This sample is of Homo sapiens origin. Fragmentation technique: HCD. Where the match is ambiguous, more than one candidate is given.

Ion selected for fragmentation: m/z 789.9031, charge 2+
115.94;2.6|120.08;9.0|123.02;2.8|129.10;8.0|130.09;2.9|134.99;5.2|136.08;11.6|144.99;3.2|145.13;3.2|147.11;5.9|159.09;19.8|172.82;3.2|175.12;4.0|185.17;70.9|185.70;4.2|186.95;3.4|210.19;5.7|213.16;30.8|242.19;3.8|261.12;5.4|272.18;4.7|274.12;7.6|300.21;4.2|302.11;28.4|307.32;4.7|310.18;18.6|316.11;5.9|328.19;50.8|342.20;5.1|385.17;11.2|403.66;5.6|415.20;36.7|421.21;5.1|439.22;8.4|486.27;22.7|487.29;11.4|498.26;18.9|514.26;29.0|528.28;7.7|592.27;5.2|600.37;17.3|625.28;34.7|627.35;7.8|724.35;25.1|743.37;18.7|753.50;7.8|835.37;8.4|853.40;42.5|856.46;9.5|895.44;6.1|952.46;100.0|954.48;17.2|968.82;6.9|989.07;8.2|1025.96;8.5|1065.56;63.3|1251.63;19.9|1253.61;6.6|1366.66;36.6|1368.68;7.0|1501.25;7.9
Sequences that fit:
- LVDWLVEVGEEYK: high
Modified residues: none | Formula: C74H111N15O23 | Explained intensity: 67% | Cleavages seen: 10 of 12 | Measured neutral mass: 1577.792 Da | Order not shown by the fragments: L1-V2, G9-E10
Explained peaks:
| m/z | ion |
|---|---|
| 129.10 | y1-H2O |
| 130.09 | y1-NH3 |
| 136.08 | immonium Y |
| 147.11 | y1 |
| 159.09 | immonium W |
| 185.17 | a2 |
| 213.16 | b2 |
| 274.12 | int(DW-CO) |
| 302.11 | int(DW) |
| 310.18 | y2 |
| 316.11 | int(GEE) |
| 328.19 | b3 |
| 342.20 | int(LVE) |
| 415.20 | int(DWL) |
| 421.21 | y3-H2O |
| 439.22 | y3 |
| 486.27 | a4 |
| 514.26 | b4 |
| 528.28 | int(WLVE) |
| 625.28 | y5 |
| 627.35 | b5 |
| 724.35 | y6 |
| 853.40 | y7 |
| 952.46 | y8 |
| 1251.63 | y10 |
| 1366.66 | y11 |